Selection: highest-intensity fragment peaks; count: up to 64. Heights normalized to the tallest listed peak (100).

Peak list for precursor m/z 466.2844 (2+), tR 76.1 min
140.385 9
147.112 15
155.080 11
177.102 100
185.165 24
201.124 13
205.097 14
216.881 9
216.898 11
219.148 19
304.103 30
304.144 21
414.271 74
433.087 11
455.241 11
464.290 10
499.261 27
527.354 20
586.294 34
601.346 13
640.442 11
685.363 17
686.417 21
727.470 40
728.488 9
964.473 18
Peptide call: GFSLLPGLK (confidence 99%)
Precursor error: +0.4 ppm
Bond coverage: 5 of 8
Stretches of unproven order: G1-F2, P6-L8
Peaks accounted for: y1 = 147.112 | internal PG = 155.080 | a2 = 177.102 | internal SL = 201.124 | b2 = 205.097 | y4 = 414.271 | y5 = 527.354 | y6 = 640.442 | y7 = 727.470

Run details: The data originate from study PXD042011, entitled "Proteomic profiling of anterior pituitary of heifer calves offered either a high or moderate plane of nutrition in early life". Species: Bos taurus. The sample: material: anterior pituitary; treatment: high plane of nutrition; time: 21 weeks of age. The proteins underwent trypsin digestion. Data were collected with HCD fragmentation on Q Exactive HF.